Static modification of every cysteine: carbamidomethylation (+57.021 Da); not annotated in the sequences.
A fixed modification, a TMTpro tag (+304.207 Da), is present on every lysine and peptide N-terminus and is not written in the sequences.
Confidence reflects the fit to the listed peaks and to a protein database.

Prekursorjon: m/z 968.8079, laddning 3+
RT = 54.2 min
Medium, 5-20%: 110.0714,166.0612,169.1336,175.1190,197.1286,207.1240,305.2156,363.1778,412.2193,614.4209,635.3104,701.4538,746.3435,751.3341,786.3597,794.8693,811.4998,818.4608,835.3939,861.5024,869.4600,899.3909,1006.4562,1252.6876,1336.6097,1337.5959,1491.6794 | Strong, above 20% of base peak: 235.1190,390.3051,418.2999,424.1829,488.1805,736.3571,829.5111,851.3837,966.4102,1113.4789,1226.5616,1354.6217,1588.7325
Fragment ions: {"110.0714": "immonium H", "169.1336": "int(PV-CO)", "175.1190": "y1+", "197.1286": "int(PV)", "207.1240": "int(PH-CO)", "235.1190": "int(PH)", "305.2156": "cleaved tag", "363.1778": "int(PHQ)", "390.3051": "a1+", "412.2193": "int(PVSQ)", "418.2999": "b1+", "488.1805": "int(PGM(+15.99)AD)", "614.4209": "b3+", "635.3104": "y6+", "701.4538": "b4+", "736.3571": "y7+", "746.3435": "y13++", "786.3597": "y14-NH3++", "794.8693": "y14++", "811.4998": "b5-H2O+", "829.5111": "b5+", "851.3837": "y8+", "966.4102": "y9+", "1113.4789": "y10+", "1226.5616": "y11+", "1252.6876": "b10-CH4SO+", "1336.6097": "y12-H2O+", "1337.5959": "y12-NH3+", "1354.6217": "y12+", "1491.6794": "y13+", "1588.7325": "y14+"}
Rank 1: IPVSQPGM(+15.99)ADPHQLFDDTSSAQSR
Reliability: secure, 98%
PTMs: oxidation on M8 | Molecular formula: C117[13C]7H195N33[15N]2O43S | Cleavages seen: 14 of 23 | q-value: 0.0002 | From protein: Protein YIF1B (YIF1B, Q5BJH7) | Position in protein: 25-48 | Taxon: Homo sapiens

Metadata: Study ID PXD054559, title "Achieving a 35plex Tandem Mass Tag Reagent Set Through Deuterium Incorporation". The sample derives from Homo sapiens. Recorded for this sample: material: cells. The sample was digested using trypsin. Peptides were fragmented with HCD.